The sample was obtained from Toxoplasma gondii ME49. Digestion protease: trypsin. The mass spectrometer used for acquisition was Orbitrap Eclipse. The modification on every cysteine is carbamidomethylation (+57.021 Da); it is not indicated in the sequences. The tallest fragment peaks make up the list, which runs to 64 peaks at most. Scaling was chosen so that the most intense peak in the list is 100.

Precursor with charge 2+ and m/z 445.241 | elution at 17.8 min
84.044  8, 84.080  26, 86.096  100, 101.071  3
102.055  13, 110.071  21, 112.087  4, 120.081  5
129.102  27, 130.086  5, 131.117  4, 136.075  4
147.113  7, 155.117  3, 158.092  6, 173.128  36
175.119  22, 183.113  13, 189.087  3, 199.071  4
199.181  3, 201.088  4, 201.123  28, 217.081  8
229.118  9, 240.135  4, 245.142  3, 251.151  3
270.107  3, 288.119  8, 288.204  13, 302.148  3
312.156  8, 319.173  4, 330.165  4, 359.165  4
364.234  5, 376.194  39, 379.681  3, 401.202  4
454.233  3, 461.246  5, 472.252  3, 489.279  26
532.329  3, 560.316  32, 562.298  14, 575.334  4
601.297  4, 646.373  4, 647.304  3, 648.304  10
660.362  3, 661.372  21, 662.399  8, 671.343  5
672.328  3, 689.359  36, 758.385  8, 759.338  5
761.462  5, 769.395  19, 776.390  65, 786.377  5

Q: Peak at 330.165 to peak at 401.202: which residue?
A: The residue matching the gap of 71.037 is alanine (A), residue mass 71.037.

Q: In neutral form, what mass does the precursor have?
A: Computed: 888.467 Da. Method: (m/z − 1.00728) × 2.

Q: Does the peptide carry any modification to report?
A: Negative.

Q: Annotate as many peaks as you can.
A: y1 (175.119) | y3 (319.173) | y4 (376.194) | y5 (489.279) | y5++ (245.142) | y6 (560.316) | y7 (689.359) | y8 (776.390) | b2 (201.123) | b3 (330.165) | b4 (401.202) | y1-NH3 (158.092) | y3-NH3 (302.148) | y4-NH3 (359.165) | y5-NH3 (472.252) | y7-H2O (671.343) | y7-NH3 (672.328) | y8-H2O (758.385) | b2-H2O (183.113) | b3-H2O (312.156) | a2 (173.128) | int SE-CO (189.087) | int SE-H2O (199.071) | int EA (201.088) | int SE (217.081) | int SEA-H2O (270.107) | int SEA (288.119) | Imm-E-H2O (84.044) | Imm-L/I (86.096) | Imm-E (102.055) | Imm-R-NH3 (112.087)

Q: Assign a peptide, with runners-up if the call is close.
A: LSEALGSGR - almost certain, 99%

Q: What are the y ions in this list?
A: y1, y3, y4, y5, y6, y7 and y8.

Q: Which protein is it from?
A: START domain-containing protein (TGME49_228130, S8G6G5), residues 410 to 418.

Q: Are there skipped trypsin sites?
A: No site was missed.

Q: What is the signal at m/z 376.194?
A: At m/z 376.194: y4, corresponding to the last 4 residues (GSGR), charge 1+.